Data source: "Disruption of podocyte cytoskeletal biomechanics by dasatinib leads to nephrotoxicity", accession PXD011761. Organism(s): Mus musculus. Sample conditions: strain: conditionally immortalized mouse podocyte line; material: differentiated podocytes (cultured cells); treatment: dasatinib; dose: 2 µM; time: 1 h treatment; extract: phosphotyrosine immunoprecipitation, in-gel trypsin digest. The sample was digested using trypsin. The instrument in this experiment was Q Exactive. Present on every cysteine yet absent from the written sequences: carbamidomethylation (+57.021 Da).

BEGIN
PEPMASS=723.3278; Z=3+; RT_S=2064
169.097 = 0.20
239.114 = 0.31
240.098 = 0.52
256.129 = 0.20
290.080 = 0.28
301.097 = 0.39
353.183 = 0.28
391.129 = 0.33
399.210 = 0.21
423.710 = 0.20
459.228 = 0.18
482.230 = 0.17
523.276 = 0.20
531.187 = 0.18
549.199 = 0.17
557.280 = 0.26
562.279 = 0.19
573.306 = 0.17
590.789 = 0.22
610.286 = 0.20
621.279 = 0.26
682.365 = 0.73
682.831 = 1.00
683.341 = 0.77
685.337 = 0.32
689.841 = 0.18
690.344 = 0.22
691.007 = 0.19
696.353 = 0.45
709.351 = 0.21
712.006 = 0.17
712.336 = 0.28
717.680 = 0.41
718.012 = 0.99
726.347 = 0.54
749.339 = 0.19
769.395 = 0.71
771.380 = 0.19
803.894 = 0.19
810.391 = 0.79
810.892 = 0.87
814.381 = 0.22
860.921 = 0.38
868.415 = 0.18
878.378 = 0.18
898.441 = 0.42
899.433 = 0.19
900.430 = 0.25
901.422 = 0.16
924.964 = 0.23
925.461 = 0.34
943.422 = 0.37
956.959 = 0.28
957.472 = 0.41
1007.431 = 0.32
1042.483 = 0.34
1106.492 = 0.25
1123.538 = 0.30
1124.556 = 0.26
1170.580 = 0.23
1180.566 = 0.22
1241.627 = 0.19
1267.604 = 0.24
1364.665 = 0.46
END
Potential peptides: {"ASCETPASPSGPQESPSVHSR": "confident, 99%"}
Molecular formula: C87H138N28O35S
Precursor error: +0.7 ppm
Intensity explained: 42%
Bond coverage: 11 of 20
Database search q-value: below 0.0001
Protein: A disintegrin and metalloproteinase with thrombospondin motifs 5 (Adamts5, Q9R001)
Protein positions: 207-227
Order not fixed by the main ion series: A1-E4, P6-A7, P12-Q13, P16-V18, H19-R21
Ions assigned: 399.210 is y3, 682.365 is y6, 769.395 is y7, 898.441 is y8, 1123.538 is y10, 562.279 is y10 2+, 1180.566 is y11, 590.789 is y11 2+, 1267.604 is y12, 1364.665 is y13, 682.831 is y13 2+, 726.347 is y14 2+, 810.391 is y16 2+, 860.921 is y17 2+, 549.199 is b5, 301.097 is b3-H2O, 531.187 is b5-H2O, 256.129 is internal PAS, 353.183 is internal PASP, 391.129 is internal CET, 810.892 is y16 2+ isotope